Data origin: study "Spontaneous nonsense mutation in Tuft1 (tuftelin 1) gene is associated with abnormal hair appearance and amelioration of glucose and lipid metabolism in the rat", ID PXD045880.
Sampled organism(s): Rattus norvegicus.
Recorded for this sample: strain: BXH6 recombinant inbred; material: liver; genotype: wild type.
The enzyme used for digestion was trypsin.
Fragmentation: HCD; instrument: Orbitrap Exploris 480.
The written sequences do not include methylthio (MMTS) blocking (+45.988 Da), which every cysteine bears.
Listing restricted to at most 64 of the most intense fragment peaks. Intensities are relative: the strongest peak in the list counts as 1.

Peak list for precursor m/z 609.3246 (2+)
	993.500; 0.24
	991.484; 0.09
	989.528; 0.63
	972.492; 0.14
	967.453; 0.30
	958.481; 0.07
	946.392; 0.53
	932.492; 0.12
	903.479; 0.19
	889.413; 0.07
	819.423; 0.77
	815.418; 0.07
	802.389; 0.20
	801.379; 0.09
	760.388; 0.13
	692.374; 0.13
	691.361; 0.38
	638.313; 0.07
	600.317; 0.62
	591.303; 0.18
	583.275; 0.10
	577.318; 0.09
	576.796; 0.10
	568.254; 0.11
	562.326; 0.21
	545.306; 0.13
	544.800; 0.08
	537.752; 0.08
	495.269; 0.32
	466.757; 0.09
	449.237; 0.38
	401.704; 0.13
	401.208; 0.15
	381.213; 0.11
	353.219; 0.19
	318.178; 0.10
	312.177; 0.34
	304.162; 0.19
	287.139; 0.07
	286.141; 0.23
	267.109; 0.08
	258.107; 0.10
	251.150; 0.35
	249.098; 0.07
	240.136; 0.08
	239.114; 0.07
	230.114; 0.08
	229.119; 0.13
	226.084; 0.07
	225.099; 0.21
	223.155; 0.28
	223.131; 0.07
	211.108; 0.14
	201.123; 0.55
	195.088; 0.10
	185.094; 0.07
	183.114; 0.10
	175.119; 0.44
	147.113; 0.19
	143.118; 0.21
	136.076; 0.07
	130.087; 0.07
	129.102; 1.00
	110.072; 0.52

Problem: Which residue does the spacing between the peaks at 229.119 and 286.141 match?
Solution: Observed 57.022, residue mass 57.021, matched to glycine (G).

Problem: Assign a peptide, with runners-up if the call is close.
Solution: {"EVGIQEIHHR": "high, 99%"}

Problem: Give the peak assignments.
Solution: y1 at 175.119, y2 at 312.177, y3 at 449.237, y4 at 562.326, y5 at 691.361, y6 at 819.423, y7 at 932.492, y7^2 at 466.757, y8 at 989.528, y8^2 at 495.269, y9^2 at 544.800, b2 at 229.119, b3 at 286.141, y6-NH3 at 802.389, y6-H2O^2 at 401.208, y6-NH3^2 at 401.704, y8-NH3 at 972.492, b2-H2O at 211.108, b4-H2O at 381.213, b6-H2O at 638.313, a2 at 201.123, precursor-H2O^2 at 600.317, internal IH-CO at 223.155, internal QE-CO at 230.114, internal IH at 251.150, internal QE at 258.107, imm H at 110.072

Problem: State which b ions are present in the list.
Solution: b2 and b3.

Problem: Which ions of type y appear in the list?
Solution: y1, y2, y3, y4, y5, y6, y7, y8 and y9.